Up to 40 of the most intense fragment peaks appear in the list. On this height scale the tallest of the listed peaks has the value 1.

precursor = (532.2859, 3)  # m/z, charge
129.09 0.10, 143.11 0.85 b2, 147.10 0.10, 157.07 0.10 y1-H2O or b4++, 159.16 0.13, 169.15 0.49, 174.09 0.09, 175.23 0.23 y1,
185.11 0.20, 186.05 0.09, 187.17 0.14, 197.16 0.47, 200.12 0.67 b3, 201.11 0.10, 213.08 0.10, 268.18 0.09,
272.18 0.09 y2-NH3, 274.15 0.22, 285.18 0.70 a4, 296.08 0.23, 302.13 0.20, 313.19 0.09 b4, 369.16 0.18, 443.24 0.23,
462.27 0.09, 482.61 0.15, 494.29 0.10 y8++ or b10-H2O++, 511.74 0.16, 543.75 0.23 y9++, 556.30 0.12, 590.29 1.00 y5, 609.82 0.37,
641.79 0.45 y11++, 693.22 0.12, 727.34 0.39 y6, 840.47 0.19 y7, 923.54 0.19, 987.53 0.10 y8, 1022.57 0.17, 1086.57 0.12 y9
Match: AAGIPVVM[+15.9949]LHPGFNR, probability 0.99
Formula: C72H115N21O18S
Error: -5.7 ppm
Share of listed intensity explained: 54%
Cleavages seen: 9 of 14
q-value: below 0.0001
From protein: Protochlorophyllide reductase (AB1Y20_007409, A0AB34IXR2)
Residues: 261-275
Organism: Prymnesium parvum
Measured neutral mass: 1593.836 Da
Order not fixed by the main ion series: P5-V6, P11-N14

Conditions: The sample analysed here came from Prymnesium parvum. Recorded for this sample: strain: 12B1; material: lyophilized cell pellet; extract: tryptic peptides (urea/SDS lysate). Peptides were produced with trypsin as the protease. These are HCD spectra acquired on Orbitrap Fusion. Expect fragment mass errors of up to 0.5 m/z.